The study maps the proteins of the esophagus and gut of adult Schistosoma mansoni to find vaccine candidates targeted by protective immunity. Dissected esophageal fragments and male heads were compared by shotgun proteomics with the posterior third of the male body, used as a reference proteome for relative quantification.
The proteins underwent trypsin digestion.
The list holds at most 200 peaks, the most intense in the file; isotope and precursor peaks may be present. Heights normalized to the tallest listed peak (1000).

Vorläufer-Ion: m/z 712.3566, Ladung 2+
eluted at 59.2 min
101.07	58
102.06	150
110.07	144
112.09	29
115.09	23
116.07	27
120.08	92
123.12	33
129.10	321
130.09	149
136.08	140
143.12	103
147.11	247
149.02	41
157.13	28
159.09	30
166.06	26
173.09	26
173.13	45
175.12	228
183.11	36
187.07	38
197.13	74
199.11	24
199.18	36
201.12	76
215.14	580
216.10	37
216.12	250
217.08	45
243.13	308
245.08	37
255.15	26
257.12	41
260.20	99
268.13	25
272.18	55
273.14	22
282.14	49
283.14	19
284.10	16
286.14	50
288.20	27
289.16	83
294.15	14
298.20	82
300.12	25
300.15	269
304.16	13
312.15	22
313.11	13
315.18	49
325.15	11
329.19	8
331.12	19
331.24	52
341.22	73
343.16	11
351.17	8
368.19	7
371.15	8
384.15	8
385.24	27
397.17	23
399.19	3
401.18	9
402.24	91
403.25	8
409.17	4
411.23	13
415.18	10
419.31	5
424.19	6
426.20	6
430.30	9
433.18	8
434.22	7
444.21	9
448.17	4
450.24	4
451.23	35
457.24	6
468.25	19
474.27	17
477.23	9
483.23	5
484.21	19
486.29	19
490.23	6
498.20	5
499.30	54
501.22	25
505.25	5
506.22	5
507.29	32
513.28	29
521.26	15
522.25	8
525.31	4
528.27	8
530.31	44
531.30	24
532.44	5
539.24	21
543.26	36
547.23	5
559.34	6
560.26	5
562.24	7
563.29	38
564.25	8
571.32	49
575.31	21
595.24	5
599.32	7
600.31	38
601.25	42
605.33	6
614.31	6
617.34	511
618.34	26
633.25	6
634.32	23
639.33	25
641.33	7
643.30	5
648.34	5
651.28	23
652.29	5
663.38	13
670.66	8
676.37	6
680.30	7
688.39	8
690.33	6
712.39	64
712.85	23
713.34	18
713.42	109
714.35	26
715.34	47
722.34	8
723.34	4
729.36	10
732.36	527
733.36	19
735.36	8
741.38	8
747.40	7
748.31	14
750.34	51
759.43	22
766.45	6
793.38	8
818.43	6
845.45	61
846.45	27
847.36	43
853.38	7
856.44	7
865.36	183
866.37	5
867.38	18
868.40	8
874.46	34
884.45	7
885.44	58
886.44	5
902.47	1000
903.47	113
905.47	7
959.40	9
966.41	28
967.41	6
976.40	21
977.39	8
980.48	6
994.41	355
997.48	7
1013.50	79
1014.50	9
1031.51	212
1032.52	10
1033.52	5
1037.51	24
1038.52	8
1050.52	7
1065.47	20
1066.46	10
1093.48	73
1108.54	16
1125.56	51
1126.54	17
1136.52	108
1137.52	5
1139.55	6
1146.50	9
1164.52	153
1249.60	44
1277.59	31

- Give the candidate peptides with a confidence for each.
  ERDYSVDEVALK (confident, 98%)

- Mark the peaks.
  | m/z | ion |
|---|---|
| 102.06 | a1+ |
| 112.09 | immonium R-NH3 |
| 129.10 | y1-H2O+ |
| 130.09 | y1-NH3+ |
| 136.08 | immonium Y |
| 147.11 | y1+ |
| 260.20 | y2+ |
| 331.24 | y3+ |
| 384.15 | b3-NH3+ |
| 401.18 | b3+ |
| 424.19 | b7-H2O++ |
| 430.30 | y4+ |
| 433.18 | b7++ |
| 547.23 | b9++ |
| 559.34 | y5+ |
| 564.25 | b4+ |
| 633.25 | b5-H2O+ |
| 639.33 | y11-NH3++ |
| 651.28 | b5+ |
| 750.34 | b6+ |
| 847.36 | b7-H2O+ |
| 865.36 | b7+ |
| 866.37 | b7+ isotope |
| 966.41 | a8+ |
| 967.41 | a8+ isotope |
| 976.40 | b8-H2O+ |
| 977.39 | b8-NH3+ |
| 994.41 | b8+ |
| 1093.48 | b9+ |
| 1136.52 | a10+ |
| 1137.52 | a10+ isotope |
| 1146.50 | b10-H2O+ |
| 1164.52 | b10+ |
| 1249.60 | a11+ |
| 1277.59 | b11+ |

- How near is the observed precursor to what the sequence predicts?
  With a calculated m/z of 712.3568, the error comes to -0.3 ppm.

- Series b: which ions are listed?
  b3, b4, b5, b6, b7, b8, b9, b10 and b11.

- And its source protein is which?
  Thimet oligopeptidase (M03 family) (A0A5K4EBQ3), residues 328 to 339 (not unique: other genes encoding it, 2).